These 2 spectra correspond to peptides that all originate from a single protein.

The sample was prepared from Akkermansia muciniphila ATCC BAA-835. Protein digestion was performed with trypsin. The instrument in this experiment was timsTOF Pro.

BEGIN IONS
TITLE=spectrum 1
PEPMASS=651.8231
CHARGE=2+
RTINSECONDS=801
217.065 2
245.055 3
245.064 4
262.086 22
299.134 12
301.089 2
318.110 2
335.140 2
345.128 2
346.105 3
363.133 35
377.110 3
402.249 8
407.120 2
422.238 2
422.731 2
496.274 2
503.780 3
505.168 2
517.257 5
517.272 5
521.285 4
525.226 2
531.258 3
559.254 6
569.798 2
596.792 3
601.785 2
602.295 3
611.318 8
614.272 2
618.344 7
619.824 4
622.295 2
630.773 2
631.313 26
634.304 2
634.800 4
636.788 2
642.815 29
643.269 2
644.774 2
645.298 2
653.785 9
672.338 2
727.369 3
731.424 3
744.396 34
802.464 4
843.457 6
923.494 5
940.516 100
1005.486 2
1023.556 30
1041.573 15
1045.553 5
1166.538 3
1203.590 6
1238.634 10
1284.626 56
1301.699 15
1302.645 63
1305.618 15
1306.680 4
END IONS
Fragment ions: 940.516 -> y_8; 1302.645 -> precursor; 363.133 -> b_3; 744.396 -> y_6; 1023.556 -> y_9-H2O; 642.815 -> precursor-H2O(2+); 631.313 -> y_5; 262.086 -> b_2; 1041.573 -> y_9; 299.134 -> b_3-CH4SO; 402.249 -> y_3; 843.457 -> y_7; 559.254 -> b_5; 517.272 -> y_4; 923.494 -> y_8-NH3; 521.285 -> y_9(2+); 619.824 -> precursor-CH4SO(2+); 531.258 -> a_5; 346.105 -> b_3-NH3; 727.369 -> y_6-NH3; 245.055 -> b_2-NH3; 422.238 -> y_7(2+); 569.798 -> y_10-NH3(2+); 672.338 -> b_6; 335.140 -> a_3; 345.128 -> b_3-H2O
Candidate peptides:
1. M[+15.9949]NTPVLNDNLR | 99%

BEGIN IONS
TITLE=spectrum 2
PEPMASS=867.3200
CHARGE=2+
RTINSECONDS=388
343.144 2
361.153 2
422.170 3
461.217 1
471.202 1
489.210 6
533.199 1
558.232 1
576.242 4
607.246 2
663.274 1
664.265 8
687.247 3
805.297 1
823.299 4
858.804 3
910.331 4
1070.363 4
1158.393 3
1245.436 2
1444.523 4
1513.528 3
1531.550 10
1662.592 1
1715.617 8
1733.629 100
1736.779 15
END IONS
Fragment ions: 1733.629 -> precursor; 1531.550 -> y_14; 664.265 -> y_6; 489.210 -> b_5; 910.331 -> b_9; 1444.523 -> y_13; 823.299 -> b_8; 576.242 -> b_6; 1070.363 -> b_10; 1513.528 -> y_14-H2O; 422.170 -> y_3; 858.804 -> precursor-NH3(2+); 687.247 -> y_12(2+); 1158.393 -> y_10; 1245.436 -> y_11; 343.144 -> b_4-H2O; 607.246 -> y_5; 361.153 -> b_4; 805.297 -> b_8-H2O; 533.199 -> y_4-NH3; 663.274 -> b_7; 558.232 -> b_6-H2O; 1662.592 -> y_15; 471.202 -> b_5-H2O; 461.217 -> a_5
Candidate peptides:
1. AMSAQSSC[+57.0215]SC[+57.0215]GGQC[+57.0215]DK | 99%

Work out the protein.
YlbF family regulator (Amuc_1588, B2ULM1).

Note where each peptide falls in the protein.
MNTPVLNDNLR (1-11), AMSAQSSCSCGGQCDK (131-146).

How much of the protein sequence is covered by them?
27 of 169 residues; coverage 16%.